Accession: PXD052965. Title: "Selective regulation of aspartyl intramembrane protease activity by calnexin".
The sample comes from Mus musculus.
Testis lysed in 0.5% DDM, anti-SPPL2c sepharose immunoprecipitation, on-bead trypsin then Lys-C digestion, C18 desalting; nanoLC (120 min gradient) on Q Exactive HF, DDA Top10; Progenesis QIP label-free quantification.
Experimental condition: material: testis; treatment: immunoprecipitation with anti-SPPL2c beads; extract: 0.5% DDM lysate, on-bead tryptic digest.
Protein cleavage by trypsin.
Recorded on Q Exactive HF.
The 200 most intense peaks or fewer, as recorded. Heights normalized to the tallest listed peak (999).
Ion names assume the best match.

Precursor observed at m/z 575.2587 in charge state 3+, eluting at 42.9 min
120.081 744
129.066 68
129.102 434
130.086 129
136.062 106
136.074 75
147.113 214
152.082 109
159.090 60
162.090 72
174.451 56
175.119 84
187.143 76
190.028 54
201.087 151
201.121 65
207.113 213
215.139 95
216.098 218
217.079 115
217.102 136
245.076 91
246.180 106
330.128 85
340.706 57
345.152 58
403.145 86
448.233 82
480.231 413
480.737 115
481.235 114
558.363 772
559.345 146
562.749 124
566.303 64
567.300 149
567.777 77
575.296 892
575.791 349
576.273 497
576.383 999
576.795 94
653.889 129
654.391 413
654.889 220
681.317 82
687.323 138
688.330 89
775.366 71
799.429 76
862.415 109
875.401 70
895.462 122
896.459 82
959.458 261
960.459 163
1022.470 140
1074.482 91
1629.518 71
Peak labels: 147.113 y1; 775.366 y7; 862.415 y8; 959.458 y9; 480.231 y9++; 1074.482 y10; 129.102 y1-H2O; 130.086 y1-NH3; 895.462 y9-CH4SO; 448.233 y9-CH4SO++; 345.152 b3-H2O; 207.113 a2; 403.145 int SAED; 120.081 immonium F; 480.737 y9++ iso1; 481.235 y9++ iso2; 896.459 y9-CH4SO iso1; 960.459 y9 iso1
Peptide matches:
1. FSQSAEDPSSSHM[Oxidation]GIK | high
Chemical formula: C71H110N20O28S
Theoretical neutral mass: 1722.7519 Da
Share of listed intensity explained: 32%
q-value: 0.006
From protein: Seminal vesicle secretory protein 5 (Svs5, P30933)
Protein's organism: Mus musculus
Neutral mass: 1722.754 Da